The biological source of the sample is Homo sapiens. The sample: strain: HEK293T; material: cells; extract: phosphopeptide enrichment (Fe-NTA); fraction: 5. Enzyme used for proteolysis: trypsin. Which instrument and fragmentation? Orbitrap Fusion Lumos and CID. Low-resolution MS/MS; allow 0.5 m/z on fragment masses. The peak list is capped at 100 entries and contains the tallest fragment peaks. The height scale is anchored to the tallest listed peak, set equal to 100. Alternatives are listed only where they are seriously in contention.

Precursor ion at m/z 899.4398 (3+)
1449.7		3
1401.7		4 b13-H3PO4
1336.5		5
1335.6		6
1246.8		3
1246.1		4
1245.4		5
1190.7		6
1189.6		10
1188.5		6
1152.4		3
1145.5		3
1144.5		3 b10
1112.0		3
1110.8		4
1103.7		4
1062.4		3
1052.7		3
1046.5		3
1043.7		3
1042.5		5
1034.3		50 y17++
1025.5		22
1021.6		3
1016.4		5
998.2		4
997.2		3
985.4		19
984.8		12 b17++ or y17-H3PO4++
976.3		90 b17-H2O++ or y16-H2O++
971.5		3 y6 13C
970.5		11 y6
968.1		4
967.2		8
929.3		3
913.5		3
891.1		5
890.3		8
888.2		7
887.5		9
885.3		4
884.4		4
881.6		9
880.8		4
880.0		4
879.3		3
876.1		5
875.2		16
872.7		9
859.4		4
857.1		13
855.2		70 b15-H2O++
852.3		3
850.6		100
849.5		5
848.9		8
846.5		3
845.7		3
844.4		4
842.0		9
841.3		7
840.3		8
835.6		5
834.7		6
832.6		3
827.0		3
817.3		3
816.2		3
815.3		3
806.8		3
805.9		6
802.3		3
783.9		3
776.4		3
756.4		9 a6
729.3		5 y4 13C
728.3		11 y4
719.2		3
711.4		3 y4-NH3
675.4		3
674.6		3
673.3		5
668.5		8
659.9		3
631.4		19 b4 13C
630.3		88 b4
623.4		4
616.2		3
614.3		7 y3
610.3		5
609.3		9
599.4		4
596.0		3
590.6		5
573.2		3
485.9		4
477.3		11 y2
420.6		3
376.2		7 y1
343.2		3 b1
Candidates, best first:
#1 [TMT6plex]-LTADPGGSSETSS[Phospho]QVLENHTK[TMT6plex] (55%)
#2 [TMT6plex]-LTADPGGSSETS[Phospho]SQVLENHTK[TMT6plex] (35%)
#3 [TMT6plex]-LTADPGGSSET[Phospho]SSQVLENHTK[TMT6plex] (5%)
Source protein: DNA repair protein complementing XP-C cells (XPC, Q01831)
Position in protein: 339-359
Organism: Homo sapiens
Measured neutral mass: 2695.298 Da